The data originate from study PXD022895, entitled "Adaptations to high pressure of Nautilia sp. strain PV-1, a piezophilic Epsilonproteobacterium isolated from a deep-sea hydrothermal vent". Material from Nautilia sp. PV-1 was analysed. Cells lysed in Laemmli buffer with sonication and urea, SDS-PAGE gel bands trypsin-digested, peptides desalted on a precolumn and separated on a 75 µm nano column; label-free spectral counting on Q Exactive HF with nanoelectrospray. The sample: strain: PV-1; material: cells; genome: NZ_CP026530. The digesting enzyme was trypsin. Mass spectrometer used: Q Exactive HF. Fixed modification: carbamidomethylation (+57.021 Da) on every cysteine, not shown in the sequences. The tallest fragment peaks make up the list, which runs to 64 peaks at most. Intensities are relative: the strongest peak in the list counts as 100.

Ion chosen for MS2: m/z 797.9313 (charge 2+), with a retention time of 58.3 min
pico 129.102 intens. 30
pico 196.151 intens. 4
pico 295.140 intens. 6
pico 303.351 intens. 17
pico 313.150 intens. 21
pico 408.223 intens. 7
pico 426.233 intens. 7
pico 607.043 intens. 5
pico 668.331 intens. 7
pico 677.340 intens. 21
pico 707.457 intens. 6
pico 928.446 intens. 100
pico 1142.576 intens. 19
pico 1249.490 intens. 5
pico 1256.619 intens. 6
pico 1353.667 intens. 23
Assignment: LKPNTLPDEVQAGGR (fairly confident)
Modifications: none
Chemical formula: C68H115N21O23
Monoisotopic mass: 1593.8475 Da
Error: +0.4 ppm
Bond coverage: 4 of 14
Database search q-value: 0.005
Protein match: Aconitate hydratase B (acnB, B9L6J0)
Residues: 322-336
Residues the ladder does not order: L1-K2, T5-L6, P7-R15
Annotated peaks: 295.140 (int(PNT-18)), 313.150 (int(PNT)), 426.233 (int(PNTL)), 668.331 (y13-18^2), 677.340 (y13^2), 928.446 (y9), 1142.576 (y11), 1256.619 (y12), 1353.667 (y13)